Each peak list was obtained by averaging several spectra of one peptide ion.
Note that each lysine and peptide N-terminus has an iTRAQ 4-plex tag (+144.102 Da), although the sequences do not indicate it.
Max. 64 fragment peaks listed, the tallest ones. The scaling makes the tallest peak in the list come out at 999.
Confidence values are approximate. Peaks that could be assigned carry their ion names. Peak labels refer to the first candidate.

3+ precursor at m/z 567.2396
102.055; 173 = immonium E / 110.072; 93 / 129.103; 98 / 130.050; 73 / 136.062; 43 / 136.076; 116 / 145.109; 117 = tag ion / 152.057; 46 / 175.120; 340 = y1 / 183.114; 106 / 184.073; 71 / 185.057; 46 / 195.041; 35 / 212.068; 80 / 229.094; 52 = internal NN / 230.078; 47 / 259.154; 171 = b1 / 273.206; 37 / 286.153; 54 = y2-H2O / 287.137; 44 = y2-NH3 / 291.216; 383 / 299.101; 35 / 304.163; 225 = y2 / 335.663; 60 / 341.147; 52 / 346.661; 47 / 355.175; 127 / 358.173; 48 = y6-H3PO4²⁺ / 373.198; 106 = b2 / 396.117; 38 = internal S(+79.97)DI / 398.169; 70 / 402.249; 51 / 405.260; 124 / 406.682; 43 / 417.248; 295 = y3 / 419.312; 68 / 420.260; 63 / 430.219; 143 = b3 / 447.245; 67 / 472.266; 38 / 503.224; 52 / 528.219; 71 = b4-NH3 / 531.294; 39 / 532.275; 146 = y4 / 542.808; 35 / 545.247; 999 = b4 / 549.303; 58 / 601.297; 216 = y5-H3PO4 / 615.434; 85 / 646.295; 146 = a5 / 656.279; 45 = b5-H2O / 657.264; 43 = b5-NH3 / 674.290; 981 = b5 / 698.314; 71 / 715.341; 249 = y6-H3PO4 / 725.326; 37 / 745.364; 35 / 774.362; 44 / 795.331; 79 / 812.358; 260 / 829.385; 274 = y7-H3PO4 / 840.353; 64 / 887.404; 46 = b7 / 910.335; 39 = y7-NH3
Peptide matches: {"NNGDEVNNS(+79.97)DIER": "confident, 99%"}
Mods: phosphorylation on S9
Chemical formula: C60[13C]3H103N21[15N]O31P
Calculated mass: 1698.6968 Da
Bond coverage: 10 of 12
Residues whose order the peaks leave open: V6-N7, N8-S9

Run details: organism=Plasmodium falciparum. The method of fragmentation was HCD.